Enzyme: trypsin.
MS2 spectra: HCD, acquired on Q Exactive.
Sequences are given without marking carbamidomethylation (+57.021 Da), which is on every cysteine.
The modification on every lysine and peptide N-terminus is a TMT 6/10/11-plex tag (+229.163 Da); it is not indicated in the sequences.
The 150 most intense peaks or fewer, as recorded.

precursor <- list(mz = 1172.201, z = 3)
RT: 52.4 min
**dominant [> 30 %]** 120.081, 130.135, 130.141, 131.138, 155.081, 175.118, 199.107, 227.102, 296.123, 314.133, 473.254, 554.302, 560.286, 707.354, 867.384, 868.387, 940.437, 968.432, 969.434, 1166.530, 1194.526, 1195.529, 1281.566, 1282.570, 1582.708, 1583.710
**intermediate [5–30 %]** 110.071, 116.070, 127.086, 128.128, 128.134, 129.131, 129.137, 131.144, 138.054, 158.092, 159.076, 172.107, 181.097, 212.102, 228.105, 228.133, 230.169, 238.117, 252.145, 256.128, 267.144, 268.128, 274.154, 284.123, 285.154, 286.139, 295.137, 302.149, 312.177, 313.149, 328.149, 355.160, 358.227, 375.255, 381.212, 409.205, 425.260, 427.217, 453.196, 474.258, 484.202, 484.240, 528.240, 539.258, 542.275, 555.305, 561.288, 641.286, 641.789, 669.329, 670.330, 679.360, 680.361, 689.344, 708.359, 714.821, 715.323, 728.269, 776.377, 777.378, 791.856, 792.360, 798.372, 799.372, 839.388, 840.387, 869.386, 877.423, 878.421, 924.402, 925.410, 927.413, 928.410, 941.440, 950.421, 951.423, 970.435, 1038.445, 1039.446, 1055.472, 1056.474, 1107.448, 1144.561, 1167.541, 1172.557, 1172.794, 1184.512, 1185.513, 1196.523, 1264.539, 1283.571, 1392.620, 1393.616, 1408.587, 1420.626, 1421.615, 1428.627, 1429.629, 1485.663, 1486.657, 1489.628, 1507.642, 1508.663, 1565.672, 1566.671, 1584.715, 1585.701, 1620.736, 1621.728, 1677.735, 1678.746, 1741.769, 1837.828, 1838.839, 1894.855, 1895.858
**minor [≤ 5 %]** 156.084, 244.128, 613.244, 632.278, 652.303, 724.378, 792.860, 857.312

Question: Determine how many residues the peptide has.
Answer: Its length is 30 residues.

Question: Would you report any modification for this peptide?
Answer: Negative.

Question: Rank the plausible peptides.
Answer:
1. GADSFCTPEPESLGPGTPGFPEQEEDELHR - 0.99

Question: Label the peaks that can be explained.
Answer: {"110.071": "imm H", "120.081": "imm F", "127.086": "int(GP-CO)", "128.128": "reporter", "128.134": "reporter", "129.131": "reporter", "129.137": "reporter", "130.135": "reporter", "130.141": "reporter", "131.138": "reporter", "131.144": "reporter", "155.081": "int(GP)", "156.084": "int(GP) 13C", "158.092": "y1-NH3", "159.076": "int(GT)", "175.118": "y1", "181.097": "int(TP-H2O)", "199.107": "int(TP)", "212.102": "int(GPG)", "227.102": "int(PE)", "228.105": "int(PE) 13C", "230.169": "whole tag", "238.117": "int(PGT-H2O)", "256.128": "int(PGT)", "296.123": "int(PES-H2O)", "302.149": "int(PGF)", "312.177": "y2", "313.149": "int(GPGT)", "314.133": "int(PES)", "328.149": "int(TPE)", "355.160": "int(PEQ)", "358.227": "b2", "425.260": "y3", "427.217": "int(PESL)", "453.196": "int(PEPE)", "473.254": "b3", "474.258": "b3 13C", "484.202": "int(PEQE)", "484.240": "int(PESLG)", "528.240": "y8(2+)", "542.275": "b4-H2O", "554.302": "y4", "555.305": "y4 13C", "560.286": "b4", "561.288": "b4 13C", "613.244": "int(PEQEE)", "632.278": "y10-H2O(2+)", "641.286": "y10(2+)", "641.789": "y10(2+) 13C", "652.303": "y5-NH3", "669.329": "y5", "670.330": "y5 13C", "679.360": "a5", "680.361": "a5 13C", "689.344": "b5-H2O", "707.354": "b5", "708.359": "b5 13C", "714.821": "y11(2+)", "715.323": "y11(2+) 13C", "728.269": "int(PEQEED)", "791.856": "y13(2+)", "792.360": "y13(2+) 13C", "792.860": "y13(2+) 13C2", "798.372": "y6", "799.372": "y6 13C", "839.388": "a6", "840.387": "a6 13C", "867.384": "b6", "868.387": "b6 13C", "869.386": "b6 13C2", "927.413": "y7", "928.410": "y7 13C", "940.437": "a7", "941.440": "a7 13C", "950.421": "b7-H2O", "951.423": "b7-H2O 13C", "968.432": "b7", "969.434": "b7 13C", "970.435": "b7 13C2", "1038.445": "y8-NH3", "1039.446": "y8-NH3 13C", "1055.472": "y8", "1056.474": "y8 13C", "1166.530": "parent-NH3(3+)", "1184.512": "y9", "1185.513": "y9 13C", "1194.526": "b9", "1195.529": "b9 13C", "1196.523": "b9 13C2", "1264.539": "y10-NH3", "1281.566": "y10", "1282.570": "y10 13C", "1283.571": "y10 13C2", "1392.620": "a11", "1393.616": "a11 13C", "1420.626": "b11", "1428.627": "y11", "1429.629": "y11 13C", "1485.663": "y12", "1486.657": "y12 13C", "1507.642": "b12", "1565.672": "y13-NH3", "1566.671": "y13-NH3 13C", "1582.708": "y13", "1583.710": "y13 13C", "1584.715": "y13 13C2", "1620.736": "b13", "1621.728": "b13 13C", "1837.828": "y16", "1838.839": "y16 13C", "1894.855": "y17", "1895.858": "y17 13C"}

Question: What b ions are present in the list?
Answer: b2, b3, b4, b5, b6, b7, b9, b11, b12 and b13.